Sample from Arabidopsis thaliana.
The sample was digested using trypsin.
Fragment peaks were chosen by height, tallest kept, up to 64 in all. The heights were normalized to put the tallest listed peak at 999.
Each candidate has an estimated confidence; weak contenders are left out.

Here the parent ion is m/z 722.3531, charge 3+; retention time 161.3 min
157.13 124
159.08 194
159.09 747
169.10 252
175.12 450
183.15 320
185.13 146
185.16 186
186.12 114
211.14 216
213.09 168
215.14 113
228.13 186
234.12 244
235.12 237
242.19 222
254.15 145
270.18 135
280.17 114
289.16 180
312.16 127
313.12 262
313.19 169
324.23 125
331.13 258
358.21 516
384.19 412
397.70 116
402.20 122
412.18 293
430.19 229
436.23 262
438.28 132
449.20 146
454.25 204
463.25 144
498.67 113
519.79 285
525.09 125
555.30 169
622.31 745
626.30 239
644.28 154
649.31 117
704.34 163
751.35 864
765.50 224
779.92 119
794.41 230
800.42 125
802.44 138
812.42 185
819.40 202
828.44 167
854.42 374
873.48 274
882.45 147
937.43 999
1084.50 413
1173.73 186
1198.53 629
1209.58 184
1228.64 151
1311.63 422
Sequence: ESNVVDPIINFWEWFNR (almost certain)
Modifications: none; Chemical formula: C102H141N25O28; Calculated monoisotopic mass: 2164.0378 Da; Precursor error: -0.1 ppm; Intensity explained: 56%; Bond coverage: 12 of 16; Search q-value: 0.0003; Residues whose order the peaks leave open: E1-N3, V5-D6, P7-I8
Identified fragments: 159.09 imm. W, 175.12 y1, 183.15 internal PI-CO, 211.14 internal PI, 213.09 internal DP, 228.13 internal IN, 289.16 y2, 312.16 internal VDP, 313.12 b3-H2O, 313.19 internal NVV, 324.23 internal PII, 331.13 b3, 402.20 a4, 412.18 b4-H2O, 430.19 b4, 436.23 y3, 622.31 y4, 644.28 b6, 704.34 y10-NH3++, 751.35 y5, 854.42 b8, 937.43 y6, 1084.50 y7, 1198.53 y8, 1228.64 b11, 1311.63 y9